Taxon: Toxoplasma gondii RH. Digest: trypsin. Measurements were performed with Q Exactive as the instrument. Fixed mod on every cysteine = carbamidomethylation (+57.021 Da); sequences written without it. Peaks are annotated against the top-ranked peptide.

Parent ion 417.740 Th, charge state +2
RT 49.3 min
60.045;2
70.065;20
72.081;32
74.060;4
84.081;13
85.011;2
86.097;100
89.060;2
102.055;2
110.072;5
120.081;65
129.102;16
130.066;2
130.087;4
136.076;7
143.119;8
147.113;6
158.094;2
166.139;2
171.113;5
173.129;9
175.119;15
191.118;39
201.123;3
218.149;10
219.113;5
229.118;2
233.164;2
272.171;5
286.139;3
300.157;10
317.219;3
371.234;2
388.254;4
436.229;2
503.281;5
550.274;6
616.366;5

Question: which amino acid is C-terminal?
That is lysine (K).

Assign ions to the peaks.
147.113,y1 +K
218.149,y2 +A
317.219,y3 +V
388.254,y4 +A
503.281,y5 +D
616.366,y6 +L
219.113,b2 +AF
129.102,y1-H2O
130.087,y1-NH3
201.123,y2-NH3
371.234,y4-NH3
191.118,a2
143.119,internal AV-CO
171.113,internal AV
229.118,internal LD
286.139,internal DAV
300.157,internal LDA
72.081,Imm-V
84.081,Imm-K-NH3
86.097,Imm-L/I
120.081,Imm-F

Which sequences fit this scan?
#1 AFLDAVAK - confident

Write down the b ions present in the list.
b2.

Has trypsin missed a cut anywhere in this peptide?
Zero.

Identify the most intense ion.
It is Imm-L/I at m/z 86.097: the immonium ion of leucine or isoleucine.

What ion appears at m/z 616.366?
The signal at m/z 616.366 corresponds to y6, namely the last 6 residues (LDAVAK), charge 1+.